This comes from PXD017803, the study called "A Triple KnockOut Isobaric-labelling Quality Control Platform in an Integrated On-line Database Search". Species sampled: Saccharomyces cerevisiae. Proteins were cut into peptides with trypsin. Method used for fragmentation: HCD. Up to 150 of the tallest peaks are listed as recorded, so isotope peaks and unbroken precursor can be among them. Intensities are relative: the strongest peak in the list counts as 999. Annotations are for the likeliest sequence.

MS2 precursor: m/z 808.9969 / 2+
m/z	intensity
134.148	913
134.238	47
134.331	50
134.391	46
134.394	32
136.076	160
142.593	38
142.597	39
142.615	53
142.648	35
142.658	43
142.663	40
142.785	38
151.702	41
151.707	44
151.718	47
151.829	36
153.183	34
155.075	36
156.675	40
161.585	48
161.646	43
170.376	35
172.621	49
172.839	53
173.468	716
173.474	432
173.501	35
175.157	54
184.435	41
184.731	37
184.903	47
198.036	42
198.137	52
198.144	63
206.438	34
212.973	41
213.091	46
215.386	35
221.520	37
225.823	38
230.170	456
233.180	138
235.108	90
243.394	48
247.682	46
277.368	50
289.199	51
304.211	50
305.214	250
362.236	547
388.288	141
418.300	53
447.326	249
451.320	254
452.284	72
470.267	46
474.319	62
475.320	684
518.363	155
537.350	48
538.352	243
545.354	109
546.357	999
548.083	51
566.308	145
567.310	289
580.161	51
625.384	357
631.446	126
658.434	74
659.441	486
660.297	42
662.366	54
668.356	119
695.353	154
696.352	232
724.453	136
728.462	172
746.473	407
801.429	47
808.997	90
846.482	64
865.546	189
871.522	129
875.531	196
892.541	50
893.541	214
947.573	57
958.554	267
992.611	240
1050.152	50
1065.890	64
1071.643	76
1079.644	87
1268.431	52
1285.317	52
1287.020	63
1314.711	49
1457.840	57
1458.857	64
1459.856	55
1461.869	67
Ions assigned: 546.357 -> b3, 475.320 -> b2, 362.236 -> b1, 659.441 -> b4, 746.473 -> b5, 625.384 -> y3, 958.554 -> y6, 451.320 -> y1, 305.214 -> cleaved tag, 447.326 -> a2, 538.352 -> y2, 992.611 -> b7, 893.541 -> b6, 875.531 -> b6-H2O, 865.546 -> a6, 728.462 -> b5-H2O, 518.363 -> a3, 724.453 -> y4, 871.522 -> y5, 631.446 -> a4, 235.108 -> internal SF, 808.997 -> prec^2, 1079.644 -> b8, 1071.643 -> y7
Sequence: (+304.21)-GLAISFVSSK(+304.21) 0.99
PTMs: an iTRAQ 8-plex tag on the N-terminus and an iTRAQ 8-plex tag on K10; Explained intensity: 48%; Cleavages seen: 9 of 9; From protein: ATP-dependent RNA helicase SUB2 (SUB2, Q07478); Protein positions: 404-413; Protein's organism: Saccharomyces cerevisiae; Residues whose order the peaks leave open: none